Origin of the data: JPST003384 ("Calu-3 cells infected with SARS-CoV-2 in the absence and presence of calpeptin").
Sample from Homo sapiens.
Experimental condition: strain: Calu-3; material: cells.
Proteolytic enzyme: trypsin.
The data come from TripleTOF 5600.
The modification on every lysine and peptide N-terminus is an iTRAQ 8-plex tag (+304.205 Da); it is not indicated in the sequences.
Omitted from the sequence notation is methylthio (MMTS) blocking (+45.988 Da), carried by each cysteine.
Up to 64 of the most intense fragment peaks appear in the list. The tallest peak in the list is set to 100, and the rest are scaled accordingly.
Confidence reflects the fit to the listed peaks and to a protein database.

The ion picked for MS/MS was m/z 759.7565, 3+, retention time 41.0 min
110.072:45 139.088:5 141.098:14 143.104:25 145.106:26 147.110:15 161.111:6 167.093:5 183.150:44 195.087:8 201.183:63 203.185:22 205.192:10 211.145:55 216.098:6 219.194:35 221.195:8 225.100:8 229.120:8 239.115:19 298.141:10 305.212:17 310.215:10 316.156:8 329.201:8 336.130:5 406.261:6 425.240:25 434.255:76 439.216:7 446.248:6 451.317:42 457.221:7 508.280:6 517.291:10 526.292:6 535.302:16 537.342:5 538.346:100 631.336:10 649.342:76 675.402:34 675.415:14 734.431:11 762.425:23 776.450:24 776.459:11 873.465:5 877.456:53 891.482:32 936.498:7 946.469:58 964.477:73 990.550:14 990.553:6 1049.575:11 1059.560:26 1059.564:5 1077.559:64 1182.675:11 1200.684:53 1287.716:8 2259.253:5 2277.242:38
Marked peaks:
451.32	y1+ +K
538.35	y2+ +S
675.42	y3+ +H
776.46	y4+ +T
891.48	y5+ +D
446.25	y5++
990.55	y6+ +V
1200.68	y8+ +PL
434.26	b1+ +E
535.30	b2+ +T
649.34	b3+ +N
762.43	b4+ +L
877.46	b5+ +D
964.48	b6+ +S
1077.56	b7+ +L
1287.72	b9+ +PL
329.20	y3-H2O++
873.47	y5-H2O+
1182.68	y8-H2O+
517.29	b2-H2O+
631.34	b3-H2O+
946.47	b6-H2O+
1059.56	b7-H2O+
406.26	a1+
734.43	a4+
936.50	a6+
1049.58	a7+
2277.24	precursor+
183.15	internal-LP-CO
211.15	internal-LP
216.10	internal-TN
239.12	internal-TH
425.24	internal-PLVD
110.07	imm(H)
305.21	tag ion
Likeliest peptide: ETNLDSLPLVDTHSK
Probability correct: 99%
Modifications: only the fixed ones | Theoretical neutral mass: 2276.2473 Da | Precursor mass error: +0.1 ppm | Bonds covered: 13 of 14 | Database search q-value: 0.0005 | Protein match: Vimentin (VIM, P08670) | Protein positions: 425-439 | Species: Homo sapiens